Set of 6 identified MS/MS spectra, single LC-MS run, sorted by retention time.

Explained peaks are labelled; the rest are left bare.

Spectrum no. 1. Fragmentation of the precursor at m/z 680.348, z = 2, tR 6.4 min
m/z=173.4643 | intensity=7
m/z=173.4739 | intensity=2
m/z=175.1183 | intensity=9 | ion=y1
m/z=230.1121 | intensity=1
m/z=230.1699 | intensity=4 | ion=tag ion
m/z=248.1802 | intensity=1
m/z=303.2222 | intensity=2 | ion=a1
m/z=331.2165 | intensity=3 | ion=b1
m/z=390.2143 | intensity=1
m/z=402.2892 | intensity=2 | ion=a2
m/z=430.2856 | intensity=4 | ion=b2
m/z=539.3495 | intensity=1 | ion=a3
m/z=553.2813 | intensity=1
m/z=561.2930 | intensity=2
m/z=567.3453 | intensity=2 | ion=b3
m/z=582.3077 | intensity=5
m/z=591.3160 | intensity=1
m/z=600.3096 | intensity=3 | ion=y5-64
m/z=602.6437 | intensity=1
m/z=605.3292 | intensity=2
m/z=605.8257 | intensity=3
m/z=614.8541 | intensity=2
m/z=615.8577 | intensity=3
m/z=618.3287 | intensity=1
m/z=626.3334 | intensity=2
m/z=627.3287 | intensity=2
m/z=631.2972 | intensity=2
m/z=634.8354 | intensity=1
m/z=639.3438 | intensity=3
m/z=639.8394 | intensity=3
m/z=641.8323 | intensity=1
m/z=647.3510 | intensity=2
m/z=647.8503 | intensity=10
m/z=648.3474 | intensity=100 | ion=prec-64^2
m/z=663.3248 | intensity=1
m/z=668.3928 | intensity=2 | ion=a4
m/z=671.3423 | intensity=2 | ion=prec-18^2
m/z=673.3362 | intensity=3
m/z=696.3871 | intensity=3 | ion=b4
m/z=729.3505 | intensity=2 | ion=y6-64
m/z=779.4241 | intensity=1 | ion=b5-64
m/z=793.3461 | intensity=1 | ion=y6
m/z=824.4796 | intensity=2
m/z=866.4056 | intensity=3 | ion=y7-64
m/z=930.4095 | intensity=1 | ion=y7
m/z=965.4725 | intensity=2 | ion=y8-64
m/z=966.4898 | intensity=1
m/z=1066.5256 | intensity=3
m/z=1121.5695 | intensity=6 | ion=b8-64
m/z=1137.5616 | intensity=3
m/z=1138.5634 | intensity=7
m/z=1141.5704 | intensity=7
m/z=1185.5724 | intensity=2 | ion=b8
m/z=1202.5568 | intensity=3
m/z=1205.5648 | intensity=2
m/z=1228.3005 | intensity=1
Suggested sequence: (+229.16)-TVHEM(+15.99)VQDR
Conf.: good, 90%
Other candidates: none close
PTMs: a TMT 6/10/11-plex tag on the N-terminus and oxidation on M5
Elemental formula: C53[13C]4H95N16[15N]O19S
Bond coverage: 5 of 8
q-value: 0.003
Protein: DNA-directed RNA polymerases I, II, and III subunit RPABC1 (CTHT_0030140, G0S3P6)
Order not shown by the fragments: M5-D8

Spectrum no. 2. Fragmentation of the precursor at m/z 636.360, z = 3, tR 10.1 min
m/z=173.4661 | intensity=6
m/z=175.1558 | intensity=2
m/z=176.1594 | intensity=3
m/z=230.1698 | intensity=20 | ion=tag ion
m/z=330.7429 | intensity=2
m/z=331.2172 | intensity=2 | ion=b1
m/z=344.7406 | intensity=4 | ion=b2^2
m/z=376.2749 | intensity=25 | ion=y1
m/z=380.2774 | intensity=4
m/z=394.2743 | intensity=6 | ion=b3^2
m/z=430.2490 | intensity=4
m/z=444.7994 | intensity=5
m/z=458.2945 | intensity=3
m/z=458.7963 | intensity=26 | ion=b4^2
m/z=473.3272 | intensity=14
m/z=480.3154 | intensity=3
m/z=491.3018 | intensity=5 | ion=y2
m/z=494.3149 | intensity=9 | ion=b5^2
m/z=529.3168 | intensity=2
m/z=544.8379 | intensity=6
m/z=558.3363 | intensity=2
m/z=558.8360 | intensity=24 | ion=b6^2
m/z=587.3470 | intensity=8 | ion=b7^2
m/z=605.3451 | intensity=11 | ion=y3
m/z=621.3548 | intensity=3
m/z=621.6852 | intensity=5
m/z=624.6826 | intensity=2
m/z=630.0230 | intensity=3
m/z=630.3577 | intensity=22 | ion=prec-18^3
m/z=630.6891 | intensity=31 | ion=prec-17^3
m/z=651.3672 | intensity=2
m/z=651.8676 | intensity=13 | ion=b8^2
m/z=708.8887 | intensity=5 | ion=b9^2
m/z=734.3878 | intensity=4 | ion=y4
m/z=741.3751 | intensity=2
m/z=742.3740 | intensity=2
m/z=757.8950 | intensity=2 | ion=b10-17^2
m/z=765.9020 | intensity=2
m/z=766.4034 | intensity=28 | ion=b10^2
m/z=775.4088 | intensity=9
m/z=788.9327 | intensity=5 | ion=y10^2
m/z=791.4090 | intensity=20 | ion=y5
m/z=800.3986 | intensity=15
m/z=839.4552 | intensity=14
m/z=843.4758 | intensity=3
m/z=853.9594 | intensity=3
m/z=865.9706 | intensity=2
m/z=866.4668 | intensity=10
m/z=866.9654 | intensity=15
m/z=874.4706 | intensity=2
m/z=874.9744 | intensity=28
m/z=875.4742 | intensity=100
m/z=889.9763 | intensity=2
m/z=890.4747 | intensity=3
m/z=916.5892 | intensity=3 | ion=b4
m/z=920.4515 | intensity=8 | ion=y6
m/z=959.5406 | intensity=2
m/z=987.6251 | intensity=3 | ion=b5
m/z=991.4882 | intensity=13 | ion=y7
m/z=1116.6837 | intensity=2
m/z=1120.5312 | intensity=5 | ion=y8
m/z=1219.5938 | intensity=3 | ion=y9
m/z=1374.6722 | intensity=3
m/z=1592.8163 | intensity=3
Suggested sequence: (+229.16)-TK(+229.16)VEAEGENDK(+229.16)
Conf.: firm, 99%
Other candidates: none close
PTMs: a TMT 6/10/11-plex tag on the N-terminus, a TMT 6/10/11-plex tag on K2 and a TMT 6/10/11-plex tag on K11
Elemental formula: C73[13C]12H142N17[15N]3O28
Bond coverage: 10 of 10
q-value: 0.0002
Protein: Heat shock protein hsp90-like protein (CTHT_0068330, G0SH15)
Order not shown by the fragments: none

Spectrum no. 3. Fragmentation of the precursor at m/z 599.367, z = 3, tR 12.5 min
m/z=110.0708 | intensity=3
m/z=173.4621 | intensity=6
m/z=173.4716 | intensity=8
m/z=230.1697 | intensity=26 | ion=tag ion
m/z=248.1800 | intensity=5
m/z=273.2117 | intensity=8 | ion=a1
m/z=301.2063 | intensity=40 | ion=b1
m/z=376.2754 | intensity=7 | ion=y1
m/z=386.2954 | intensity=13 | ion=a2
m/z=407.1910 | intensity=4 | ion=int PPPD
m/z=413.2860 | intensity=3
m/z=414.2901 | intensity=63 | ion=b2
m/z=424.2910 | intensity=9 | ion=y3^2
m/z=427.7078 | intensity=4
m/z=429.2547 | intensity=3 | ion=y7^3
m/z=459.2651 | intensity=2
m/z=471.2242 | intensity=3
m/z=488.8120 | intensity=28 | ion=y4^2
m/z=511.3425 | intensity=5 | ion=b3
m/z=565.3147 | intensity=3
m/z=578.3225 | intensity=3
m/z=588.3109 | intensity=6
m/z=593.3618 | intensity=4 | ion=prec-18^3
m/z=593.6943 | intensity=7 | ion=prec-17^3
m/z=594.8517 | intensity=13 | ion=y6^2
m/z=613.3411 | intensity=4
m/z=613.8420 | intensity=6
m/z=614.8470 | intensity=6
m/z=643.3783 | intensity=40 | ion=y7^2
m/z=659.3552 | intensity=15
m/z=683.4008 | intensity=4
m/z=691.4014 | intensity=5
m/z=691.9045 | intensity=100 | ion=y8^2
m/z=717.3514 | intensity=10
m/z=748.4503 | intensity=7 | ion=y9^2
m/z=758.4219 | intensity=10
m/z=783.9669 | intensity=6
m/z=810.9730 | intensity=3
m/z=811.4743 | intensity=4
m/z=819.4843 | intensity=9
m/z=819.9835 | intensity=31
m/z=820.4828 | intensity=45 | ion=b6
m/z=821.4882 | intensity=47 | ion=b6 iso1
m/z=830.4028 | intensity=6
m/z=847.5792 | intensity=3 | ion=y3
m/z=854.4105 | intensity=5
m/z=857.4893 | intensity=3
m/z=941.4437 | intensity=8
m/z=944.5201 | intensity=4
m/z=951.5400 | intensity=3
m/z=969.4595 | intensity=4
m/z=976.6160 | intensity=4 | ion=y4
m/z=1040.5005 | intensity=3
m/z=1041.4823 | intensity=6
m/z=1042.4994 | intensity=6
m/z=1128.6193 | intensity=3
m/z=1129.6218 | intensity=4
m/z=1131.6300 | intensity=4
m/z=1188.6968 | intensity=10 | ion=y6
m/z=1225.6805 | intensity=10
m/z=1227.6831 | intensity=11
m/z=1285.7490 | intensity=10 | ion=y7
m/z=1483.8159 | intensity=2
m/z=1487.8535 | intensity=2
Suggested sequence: (+229.16)-ALPPPDENK(+229.16)K(+229.16)
Conf.: firm, 99%
Other candidates: none close
PTMs: a TMT 6/10/11-plex tag on the N-terminus, a TMT 6/10/11-plex tag on K9 and a TMT 6/10/11-plex tag on K10
Elemental formula: C73[13C]12H141N16[15N]3O22
Bond coverage: 7 of 9
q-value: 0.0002
Protein: Cytochrome c oxidase polypeptide V (CTHT_0001220, G0RZ05)
Order not shown by the fragments: P5-D6, N8-K9
Likely co-fragmented peptide: (+229.16)-AATGEVVSHEELGGGR/3 at m/z 599.98, with 459.2651 -> y5, 588.3109 -> y6, 659.3552 -> b5, 717.3514 -> y7, 758.4219 -> b6, 854.4105 -> y8, 857.4893 -> b7, 941.4437 -> y9, 944.5201 -> b8

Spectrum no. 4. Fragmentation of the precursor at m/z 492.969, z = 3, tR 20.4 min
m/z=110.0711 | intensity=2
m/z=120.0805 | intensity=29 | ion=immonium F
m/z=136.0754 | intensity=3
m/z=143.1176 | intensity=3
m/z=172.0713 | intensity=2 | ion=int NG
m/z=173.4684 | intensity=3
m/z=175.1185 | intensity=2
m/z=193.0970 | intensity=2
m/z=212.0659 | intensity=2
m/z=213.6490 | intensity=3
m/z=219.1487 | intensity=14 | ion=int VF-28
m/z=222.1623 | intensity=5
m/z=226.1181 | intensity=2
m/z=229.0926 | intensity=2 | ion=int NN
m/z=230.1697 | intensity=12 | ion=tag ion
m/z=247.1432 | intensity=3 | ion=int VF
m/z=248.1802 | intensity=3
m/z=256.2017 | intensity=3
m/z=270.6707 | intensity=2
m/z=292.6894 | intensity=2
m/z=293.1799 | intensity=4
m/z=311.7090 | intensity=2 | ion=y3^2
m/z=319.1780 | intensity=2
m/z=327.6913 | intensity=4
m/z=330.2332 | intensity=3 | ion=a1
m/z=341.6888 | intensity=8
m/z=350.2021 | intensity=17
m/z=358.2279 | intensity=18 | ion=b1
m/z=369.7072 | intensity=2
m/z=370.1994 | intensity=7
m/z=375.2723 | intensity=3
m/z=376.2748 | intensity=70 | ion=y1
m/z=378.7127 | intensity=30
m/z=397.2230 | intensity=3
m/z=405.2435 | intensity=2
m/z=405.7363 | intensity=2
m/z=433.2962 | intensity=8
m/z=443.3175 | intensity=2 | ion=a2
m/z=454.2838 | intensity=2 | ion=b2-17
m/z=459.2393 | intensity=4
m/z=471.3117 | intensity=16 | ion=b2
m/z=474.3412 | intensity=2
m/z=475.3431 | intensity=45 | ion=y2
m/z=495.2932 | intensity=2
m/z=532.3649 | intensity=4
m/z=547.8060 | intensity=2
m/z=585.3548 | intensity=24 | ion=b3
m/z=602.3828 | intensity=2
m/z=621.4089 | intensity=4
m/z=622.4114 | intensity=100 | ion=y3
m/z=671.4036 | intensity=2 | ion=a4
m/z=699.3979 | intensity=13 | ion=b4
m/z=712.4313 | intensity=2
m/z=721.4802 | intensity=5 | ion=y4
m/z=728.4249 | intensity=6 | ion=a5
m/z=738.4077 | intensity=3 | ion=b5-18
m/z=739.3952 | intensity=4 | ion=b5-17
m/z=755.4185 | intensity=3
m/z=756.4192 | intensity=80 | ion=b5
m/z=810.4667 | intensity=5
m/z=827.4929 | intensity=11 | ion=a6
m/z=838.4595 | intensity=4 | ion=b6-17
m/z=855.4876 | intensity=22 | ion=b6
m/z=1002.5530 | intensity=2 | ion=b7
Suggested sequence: (+229.16)-QINNGVFVK(+229.16)
Conf.: firm, 99%
Other candidates: none close
PTMs: a TMT 6/10/11-plex tag on the N-terminus and a TMT 6/10/11-plex tag on K9
Elemental formula: C62[13C]8H115N15[15N]2O17
Bond coverage: 8 of 8
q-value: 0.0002
Protein: 60S ribosomal protein l7-like protein (CTHT_0071220, G0SFL0)
Order not shown by the fragments: none

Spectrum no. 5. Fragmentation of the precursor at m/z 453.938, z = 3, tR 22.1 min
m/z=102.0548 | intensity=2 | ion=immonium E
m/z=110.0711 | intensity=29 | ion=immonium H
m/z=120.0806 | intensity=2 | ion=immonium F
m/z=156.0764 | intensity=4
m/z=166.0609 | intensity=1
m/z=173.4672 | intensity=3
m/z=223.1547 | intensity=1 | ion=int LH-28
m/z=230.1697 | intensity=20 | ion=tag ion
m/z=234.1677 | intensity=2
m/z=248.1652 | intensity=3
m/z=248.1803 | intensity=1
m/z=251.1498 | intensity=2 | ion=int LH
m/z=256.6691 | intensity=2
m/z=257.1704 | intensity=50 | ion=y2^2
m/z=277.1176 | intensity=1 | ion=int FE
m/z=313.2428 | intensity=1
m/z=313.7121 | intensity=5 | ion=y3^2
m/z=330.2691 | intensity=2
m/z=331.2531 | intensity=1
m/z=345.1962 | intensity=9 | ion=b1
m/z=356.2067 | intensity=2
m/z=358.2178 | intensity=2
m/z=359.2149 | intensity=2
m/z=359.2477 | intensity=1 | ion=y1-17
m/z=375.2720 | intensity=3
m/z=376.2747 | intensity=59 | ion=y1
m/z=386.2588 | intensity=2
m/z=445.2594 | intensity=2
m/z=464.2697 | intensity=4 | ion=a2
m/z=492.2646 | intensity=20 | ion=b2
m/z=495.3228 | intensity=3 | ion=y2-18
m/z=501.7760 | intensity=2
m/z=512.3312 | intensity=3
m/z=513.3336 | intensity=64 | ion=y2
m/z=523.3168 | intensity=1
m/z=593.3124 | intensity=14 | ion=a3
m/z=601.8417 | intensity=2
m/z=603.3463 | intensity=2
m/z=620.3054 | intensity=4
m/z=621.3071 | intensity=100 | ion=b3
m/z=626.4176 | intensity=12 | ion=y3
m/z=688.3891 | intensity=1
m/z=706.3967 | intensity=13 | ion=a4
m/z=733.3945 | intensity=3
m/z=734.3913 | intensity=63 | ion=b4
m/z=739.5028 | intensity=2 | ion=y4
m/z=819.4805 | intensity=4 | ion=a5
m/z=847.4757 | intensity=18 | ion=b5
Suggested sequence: (+229.16)-DFELLHK(+229.16)
Conf.: firm, 99%
Other candidates: none close
PTMs: a TMT 6/10/11-plex tag on the N-terminus and a TMT 6/10/11-plex tag on K7
Elemental formula: C58[13C]8H104N12[15N]2O16
Bond coverage: 6 of 6
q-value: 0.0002
Protein: Ubiquitin-like modifier-activating enzyme ATG7 (CTHT_0052280, G0SDM2)
Order not shown by the fragments: none

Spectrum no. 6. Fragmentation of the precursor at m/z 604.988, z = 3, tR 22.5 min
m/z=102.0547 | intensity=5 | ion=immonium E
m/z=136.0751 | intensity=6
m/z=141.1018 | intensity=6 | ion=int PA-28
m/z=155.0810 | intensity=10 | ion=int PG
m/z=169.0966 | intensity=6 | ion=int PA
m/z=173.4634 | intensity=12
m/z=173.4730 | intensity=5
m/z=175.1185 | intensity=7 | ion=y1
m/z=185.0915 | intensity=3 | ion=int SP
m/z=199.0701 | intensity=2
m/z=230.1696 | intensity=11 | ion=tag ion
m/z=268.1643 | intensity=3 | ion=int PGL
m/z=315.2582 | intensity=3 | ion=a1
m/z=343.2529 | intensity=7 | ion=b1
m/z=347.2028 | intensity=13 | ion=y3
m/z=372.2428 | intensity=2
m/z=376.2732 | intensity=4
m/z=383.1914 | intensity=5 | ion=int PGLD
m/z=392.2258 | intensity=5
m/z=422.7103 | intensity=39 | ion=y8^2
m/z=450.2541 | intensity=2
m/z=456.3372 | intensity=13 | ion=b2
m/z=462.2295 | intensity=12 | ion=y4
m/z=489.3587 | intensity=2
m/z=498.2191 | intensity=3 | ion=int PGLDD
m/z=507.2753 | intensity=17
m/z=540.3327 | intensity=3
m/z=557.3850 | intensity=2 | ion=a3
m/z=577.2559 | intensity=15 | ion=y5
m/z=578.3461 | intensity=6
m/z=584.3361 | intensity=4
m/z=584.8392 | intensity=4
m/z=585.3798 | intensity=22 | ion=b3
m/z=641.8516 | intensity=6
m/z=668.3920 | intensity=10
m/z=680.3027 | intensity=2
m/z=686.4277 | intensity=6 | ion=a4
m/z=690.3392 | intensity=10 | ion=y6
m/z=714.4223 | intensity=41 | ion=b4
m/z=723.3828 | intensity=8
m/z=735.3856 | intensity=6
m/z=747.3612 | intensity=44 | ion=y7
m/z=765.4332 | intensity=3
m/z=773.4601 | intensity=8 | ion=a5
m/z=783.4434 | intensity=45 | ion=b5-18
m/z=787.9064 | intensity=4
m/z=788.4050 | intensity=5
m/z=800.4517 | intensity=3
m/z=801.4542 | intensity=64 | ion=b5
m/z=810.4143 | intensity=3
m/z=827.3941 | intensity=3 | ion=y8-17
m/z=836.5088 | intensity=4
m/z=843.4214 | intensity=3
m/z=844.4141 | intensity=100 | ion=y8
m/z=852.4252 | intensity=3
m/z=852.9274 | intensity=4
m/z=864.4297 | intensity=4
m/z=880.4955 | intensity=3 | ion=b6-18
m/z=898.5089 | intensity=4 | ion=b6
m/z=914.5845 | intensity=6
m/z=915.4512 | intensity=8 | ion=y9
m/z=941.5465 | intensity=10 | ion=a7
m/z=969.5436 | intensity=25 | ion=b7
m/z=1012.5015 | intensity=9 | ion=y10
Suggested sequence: (+229.16)-ILEESPAPGLDDATR
Conf.: firm, 99%
Other candidates: none close
PTMs: a TMT 6/10/11-plex tag on the N-terminus
Elemental formula: C75[13C]4H130N19[15N]O28
Bond coverage: 13 of 14
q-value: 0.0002
Protein: Acetyl-CoA hydrolase (CTHT_0015140, G0S1X1)
Order not shown by the fragments: A13-T14

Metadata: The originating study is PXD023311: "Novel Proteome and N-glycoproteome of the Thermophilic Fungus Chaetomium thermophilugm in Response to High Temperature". Sample organism: Thermochaetoides thermophila. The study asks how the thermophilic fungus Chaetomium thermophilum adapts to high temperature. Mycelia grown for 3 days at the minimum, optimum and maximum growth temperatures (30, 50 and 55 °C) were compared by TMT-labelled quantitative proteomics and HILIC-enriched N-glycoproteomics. Peptides were generated by digestion with trypsin. Instrument used: Q Exactive Plus. Fragmentation used: HCD.